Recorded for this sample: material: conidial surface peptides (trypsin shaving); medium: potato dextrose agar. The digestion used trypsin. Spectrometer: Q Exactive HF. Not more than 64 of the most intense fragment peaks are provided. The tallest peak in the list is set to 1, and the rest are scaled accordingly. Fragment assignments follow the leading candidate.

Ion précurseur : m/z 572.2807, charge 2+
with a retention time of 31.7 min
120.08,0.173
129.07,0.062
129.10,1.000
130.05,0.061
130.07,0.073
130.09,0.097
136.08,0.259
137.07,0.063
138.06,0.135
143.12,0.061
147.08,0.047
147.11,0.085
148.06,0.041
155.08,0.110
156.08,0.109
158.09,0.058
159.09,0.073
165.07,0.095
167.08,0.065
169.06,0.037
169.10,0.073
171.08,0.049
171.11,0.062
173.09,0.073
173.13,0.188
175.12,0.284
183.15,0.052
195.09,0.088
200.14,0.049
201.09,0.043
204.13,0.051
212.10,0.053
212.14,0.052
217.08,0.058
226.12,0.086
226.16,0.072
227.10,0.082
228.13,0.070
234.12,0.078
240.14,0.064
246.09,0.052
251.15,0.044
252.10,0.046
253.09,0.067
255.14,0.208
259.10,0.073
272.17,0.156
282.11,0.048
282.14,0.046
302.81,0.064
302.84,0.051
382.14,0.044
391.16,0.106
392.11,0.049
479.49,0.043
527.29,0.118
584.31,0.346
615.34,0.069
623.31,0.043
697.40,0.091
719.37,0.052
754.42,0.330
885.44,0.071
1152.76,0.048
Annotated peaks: 175.12 = y1, 272.17 = y2, 527.29 = y5, 584.31 = y6, 697.40 = y7, 754.42 = y8, 259.10 = b3, 158.09 = y1-NH3, 255.14 = y2-NH3, 212.10 = int GPG, 228.13 = int GIG
Potential peptides: {"GSNMGIGPGTPR": 0.99}
Modifications: none
Chemical formula: C46H78N16O16S
Calculated mass: 1142.5502 Da
Explained intensity: 27%
Bonds covered: 7 of 11
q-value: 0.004
Cleavage: one end was not made by the enzyme
Order not shown by the fragments: G1-N3, P8-T10